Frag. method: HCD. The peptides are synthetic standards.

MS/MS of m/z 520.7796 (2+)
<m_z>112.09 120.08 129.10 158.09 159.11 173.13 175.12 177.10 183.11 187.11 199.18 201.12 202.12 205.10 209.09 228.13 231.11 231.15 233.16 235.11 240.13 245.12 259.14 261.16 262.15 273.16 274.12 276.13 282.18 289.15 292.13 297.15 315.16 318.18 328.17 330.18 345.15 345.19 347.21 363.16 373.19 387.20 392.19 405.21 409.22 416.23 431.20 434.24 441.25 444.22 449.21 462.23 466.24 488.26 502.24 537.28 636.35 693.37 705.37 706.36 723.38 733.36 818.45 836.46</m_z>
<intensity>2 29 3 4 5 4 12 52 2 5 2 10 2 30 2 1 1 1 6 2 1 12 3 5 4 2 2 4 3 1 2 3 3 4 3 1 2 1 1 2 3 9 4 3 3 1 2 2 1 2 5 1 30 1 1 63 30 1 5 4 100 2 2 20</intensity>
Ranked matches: {"GFISVAGFSR": "confident, 99%"}
Chemical formula: C48H73N13O13
Theoretical neutral mass: 1039.5451 Da
Intensity explained: 87%
Bonds covered: 8 of 9
Observed mass: 1039.545 Da
Order taken from the database: G1-F2
Matched peaks: imm R-NH3 = 112.09; imm F = 120.08; y1-NH3 = 158.09; internal SV-CO = 159.11; internal IS-CO = 173.13; y1 = 175.12; a2 = 177.10; internal IS-H2O = 183.11; internal SV = 187.11; internal IS = 201.12; b2 = 205.10; internal VAG = 228.13; internal FS = 235.11; y2-NH3 = 245.12; y2 = 262.15; internal GFS-H2O = 274.12; internal AGF = 276.13; internal GFS = 292.13; internal SVAG = 315.16; b3 = 318.18; b4-H2O = 387.20; y3-NH3 = 392.19; b4 = 405.21; y3 = 409.22; y4-NH3 = 449.21; y4 = 466.24; y5 = 537.28; y6 = 636.35; y7-H2O = 705.37; y7 = 723.38; y8-H2O = 818.45; y8 = 836.46